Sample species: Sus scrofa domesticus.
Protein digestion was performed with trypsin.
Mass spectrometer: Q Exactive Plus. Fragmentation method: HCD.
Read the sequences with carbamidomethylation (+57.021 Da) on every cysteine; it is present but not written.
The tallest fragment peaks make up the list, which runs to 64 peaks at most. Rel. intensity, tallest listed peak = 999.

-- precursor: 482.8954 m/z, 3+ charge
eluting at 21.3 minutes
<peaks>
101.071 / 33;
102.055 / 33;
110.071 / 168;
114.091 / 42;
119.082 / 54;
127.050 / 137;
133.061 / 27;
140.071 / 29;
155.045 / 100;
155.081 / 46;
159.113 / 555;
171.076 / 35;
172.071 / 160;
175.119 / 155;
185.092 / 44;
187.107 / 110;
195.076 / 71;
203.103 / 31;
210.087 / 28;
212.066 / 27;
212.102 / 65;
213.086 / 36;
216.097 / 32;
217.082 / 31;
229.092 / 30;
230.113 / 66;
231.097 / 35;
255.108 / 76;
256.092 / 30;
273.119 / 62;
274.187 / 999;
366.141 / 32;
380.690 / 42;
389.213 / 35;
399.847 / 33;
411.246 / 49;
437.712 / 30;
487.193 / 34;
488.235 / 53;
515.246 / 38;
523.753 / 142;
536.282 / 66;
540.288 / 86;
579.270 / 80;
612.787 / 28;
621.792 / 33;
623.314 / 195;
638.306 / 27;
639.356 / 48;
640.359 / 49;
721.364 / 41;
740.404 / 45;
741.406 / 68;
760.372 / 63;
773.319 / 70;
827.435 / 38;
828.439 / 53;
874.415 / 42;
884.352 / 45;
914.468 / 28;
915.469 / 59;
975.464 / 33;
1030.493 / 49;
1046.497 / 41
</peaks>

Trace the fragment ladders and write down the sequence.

With a charge of 3+, the precursor at m/z 482.8954 amounts to 1445.664 Da as a neutral molecule.

y ladder (C-terminus first), start = water + proton (19.018):
y1 175.119: +156.101 = R
y2 274.187: +99.068 = V
y3 389.213: +115.026 = D
y4 536.282: +147.069 = F
y5 623.314: +87.032 = S
y6 760.372: +137.058 = H
y7 874.415: +114.043 = N
y8 975.464: +101.049 = T
y9 1046.497: +71.033 = A
Gap from the last y ion to MH+: 400.17 = a gap of unknown composition

b series | from N-terminus | start H+ (1.007):
b2 172.071: +171.064 = a gap that may be G + N (this step gives no order)
b3 273.119: +101.048 = T

From b 273.119, y 1046.497 and the neutral mass: 128.06 = Q

The steps fix [gap 171.064]TQATNHSFDVR, where a mass stands for residues that they leave open.

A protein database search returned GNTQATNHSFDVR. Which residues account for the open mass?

- GN: calculated 171.064, observed 171.064
Its calculated mass is 1445.665 Da, and the precursor gives 1445.664.

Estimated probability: 99%
Fragment ions: 175.12 -> y1+; 274.19 -> y2+; 389.21 -> y3+; 536.28 -> y4+; 623.31 -> y5+; 760.37 -> y6+; 380.69 -> y6++; 874.42 -> y7+; 437.71 -> y7++; 975.46 -> y8+; 488.24 -> y8++; 1046.50 -> y9+; 523.75 -> y9++; 638.31 -> y11++; 172.07 -> b2+; 273.12 -> b3+; 579.27 -> y10-NH3++; 155.05 -> b2-NH3+; 255.11 -> b3-H2O+; 256.09 -> b3-NH3+; 212.10 -> internal TQ-H2O; 216.10 -> internal NT; 230.11 -> internal TQ; 487.19 -> internal HSFD; 101.07 -> Imm-Q; 110.07 -> Imm-H
Looks chimeric with: SVETDSSTVEHVR, 3+, precursor 482.57. Ions: 187.11 -> b2+; 411.25 -> y3+; 540.29 -> y4+; 639.36 -> y5+; 740.40 -> y6+; 827.44 -> y7+; 914.47 -> y8+